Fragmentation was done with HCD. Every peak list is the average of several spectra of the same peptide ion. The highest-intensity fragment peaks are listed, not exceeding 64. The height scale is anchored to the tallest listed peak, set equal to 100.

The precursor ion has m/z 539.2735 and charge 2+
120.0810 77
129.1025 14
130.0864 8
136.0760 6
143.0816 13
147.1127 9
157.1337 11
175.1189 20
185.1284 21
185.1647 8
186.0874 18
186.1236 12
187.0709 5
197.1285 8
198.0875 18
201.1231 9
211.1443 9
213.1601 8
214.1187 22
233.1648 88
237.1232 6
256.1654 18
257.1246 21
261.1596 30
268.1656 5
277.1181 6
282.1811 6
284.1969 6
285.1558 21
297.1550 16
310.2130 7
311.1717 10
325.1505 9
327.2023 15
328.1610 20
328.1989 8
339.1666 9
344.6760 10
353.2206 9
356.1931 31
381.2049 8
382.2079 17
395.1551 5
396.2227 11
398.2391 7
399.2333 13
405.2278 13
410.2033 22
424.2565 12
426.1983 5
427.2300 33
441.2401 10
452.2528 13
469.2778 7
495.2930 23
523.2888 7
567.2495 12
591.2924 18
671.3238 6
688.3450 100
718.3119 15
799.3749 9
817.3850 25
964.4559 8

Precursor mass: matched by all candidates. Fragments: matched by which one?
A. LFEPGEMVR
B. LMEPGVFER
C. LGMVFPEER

A - LFEPGEMVR. Matched b and y fragment ions: 8 for A, 2 for B and 3 for C.

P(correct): 99%
Marked peaks: 120.0810 F immonium, 175.1189 y1, 233.1648 a2, 261.1596 b2, 344.6760 y6 2+, 405.2278 y3, 591.2924 y5, 671.3238 y6-NH3, 688.3450 y6, 799.3749 y7-H2O, 817.3850 y7, 964.4559 y8